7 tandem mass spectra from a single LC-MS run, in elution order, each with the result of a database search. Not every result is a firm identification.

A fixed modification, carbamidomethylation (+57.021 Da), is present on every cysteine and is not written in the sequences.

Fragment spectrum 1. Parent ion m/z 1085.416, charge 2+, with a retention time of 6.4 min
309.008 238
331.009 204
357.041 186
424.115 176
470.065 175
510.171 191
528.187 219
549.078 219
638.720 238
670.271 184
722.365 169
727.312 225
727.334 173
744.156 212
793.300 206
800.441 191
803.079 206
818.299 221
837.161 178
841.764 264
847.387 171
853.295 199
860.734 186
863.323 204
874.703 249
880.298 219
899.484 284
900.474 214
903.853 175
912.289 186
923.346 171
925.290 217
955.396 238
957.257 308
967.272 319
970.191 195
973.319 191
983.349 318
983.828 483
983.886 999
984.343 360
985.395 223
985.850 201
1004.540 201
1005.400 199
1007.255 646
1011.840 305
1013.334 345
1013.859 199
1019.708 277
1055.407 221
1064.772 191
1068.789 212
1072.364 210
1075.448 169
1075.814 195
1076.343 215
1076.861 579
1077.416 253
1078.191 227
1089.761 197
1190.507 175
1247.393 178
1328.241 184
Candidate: not identified

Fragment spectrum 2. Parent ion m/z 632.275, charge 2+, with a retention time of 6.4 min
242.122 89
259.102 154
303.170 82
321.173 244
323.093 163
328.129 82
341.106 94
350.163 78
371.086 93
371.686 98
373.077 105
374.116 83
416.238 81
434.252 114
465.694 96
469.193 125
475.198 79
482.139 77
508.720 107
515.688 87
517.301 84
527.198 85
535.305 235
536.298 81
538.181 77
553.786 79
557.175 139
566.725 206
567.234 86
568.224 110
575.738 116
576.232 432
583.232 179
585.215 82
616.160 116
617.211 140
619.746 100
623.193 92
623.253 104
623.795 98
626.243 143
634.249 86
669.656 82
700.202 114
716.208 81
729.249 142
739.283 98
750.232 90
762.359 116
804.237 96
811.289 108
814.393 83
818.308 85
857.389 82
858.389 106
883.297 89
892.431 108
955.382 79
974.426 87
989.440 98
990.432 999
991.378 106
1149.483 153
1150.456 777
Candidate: unknown

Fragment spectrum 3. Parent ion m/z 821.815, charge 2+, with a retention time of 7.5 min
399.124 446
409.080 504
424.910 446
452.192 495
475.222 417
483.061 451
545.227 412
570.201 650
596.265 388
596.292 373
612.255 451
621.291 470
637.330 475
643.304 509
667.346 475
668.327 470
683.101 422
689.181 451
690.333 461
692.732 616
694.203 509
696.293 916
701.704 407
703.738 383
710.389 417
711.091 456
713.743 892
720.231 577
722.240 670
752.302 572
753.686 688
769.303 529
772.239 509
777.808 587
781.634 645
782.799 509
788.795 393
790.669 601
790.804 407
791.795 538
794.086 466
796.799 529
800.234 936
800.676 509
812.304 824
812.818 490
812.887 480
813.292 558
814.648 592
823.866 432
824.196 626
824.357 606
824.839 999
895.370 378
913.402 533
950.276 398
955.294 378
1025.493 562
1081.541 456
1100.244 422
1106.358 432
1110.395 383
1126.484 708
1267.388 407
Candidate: unidentified

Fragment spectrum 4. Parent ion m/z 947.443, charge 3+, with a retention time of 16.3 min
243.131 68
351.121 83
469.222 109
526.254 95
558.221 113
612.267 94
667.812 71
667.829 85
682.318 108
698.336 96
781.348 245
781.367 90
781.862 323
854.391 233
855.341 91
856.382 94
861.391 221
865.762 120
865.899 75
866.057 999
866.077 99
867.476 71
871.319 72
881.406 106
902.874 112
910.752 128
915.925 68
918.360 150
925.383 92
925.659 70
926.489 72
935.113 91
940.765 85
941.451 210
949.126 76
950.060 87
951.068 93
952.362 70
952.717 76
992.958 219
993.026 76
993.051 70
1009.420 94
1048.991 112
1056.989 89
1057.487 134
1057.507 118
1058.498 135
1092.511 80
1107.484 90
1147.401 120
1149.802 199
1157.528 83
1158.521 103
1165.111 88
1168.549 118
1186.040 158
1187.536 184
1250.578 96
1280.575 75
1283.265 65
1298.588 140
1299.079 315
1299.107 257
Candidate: LEPEGEAQPQAQPETKPEGTAMQMSR, 70%; alternatively other, 30%
Peak labels: 243.131 -> b2 | 469.222 -> b4 | 526.254 -> b5 | 781.862 -> y14 2+ | 854.391 -> b8 | 881.406 -> y8 | 915.925 -> b17 2+ | 941.451 -> parent-H2O 3+ | 1048.991 -> y19-H2O 2+ | 1107.484 -> y10

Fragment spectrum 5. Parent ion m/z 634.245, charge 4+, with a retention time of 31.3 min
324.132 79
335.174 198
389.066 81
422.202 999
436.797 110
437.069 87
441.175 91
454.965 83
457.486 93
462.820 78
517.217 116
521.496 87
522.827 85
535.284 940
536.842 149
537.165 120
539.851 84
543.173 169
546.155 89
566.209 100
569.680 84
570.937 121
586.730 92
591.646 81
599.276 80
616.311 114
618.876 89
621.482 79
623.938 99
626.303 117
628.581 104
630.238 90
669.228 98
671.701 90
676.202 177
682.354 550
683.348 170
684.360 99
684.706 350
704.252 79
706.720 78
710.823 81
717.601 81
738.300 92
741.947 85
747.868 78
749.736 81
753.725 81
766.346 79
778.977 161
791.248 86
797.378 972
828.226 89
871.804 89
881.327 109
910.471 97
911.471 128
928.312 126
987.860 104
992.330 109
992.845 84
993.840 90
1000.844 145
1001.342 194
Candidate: unknown

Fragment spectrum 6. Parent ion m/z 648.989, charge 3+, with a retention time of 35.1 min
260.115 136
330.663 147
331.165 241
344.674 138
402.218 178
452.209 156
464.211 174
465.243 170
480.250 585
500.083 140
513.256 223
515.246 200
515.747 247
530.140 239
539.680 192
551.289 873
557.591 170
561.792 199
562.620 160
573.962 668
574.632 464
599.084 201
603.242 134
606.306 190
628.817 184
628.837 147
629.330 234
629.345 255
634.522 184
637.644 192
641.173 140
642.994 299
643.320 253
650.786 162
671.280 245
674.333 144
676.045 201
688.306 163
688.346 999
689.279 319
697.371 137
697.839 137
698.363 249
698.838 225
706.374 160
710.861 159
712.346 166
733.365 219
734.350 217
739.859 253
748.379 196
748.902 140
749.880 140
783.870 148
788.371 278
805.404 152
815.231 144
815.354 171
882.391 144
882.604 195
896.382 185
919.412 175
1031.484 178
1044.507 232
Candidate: ELVMESVKAGAPGKPEM[Oxidation]R, 20%; alternatively M[Oxidation]EGLSEYQRNFLWKK, 20%; alternatively other, 60%
More than one peptide fits the precursor and some of the fragments.
Peak labels, assuming the first: 628.837 -> y12 2+ | 642.994 -> parent-H2O 3+ | 643.320 -> parent-NH3 3+ | 733.365 -> y6 | 788.371 -> b7

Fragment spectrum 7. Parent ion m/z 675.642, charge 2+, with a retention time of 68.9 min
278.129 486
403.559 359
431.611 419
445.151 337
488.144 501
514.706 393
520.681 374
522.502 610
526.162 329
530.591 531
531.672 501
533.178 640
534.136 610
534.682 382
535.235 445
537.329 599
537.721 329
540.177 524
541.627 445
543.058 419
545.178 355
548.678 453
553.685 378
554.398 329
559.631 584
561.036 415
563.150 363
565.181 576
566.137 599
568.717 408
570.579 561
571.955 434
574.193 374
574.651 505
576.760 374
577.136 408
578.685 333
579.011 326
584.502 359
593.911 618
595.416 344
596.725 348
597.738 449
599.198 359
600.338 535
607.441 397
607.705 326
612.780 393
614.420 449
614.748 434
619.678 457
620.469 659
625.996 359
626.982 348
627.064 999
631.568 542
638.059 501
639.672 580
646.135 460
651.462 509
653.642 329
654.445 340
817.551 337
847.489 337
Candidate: unassigned

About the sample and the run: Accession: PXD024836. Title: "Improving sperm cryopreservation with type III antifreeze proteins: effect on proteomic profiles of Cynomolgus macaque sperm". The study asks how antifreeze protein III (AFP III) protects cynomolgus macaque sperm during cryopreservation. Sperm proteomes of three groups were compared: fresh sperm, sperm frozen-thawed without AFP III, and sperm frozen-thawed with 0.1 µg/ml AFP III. Experimental condition: organism: Macaca fascicularis; material: sperm. Proteins were subjected to digestion with trypsin. The measurements were made on timsTOF Pro.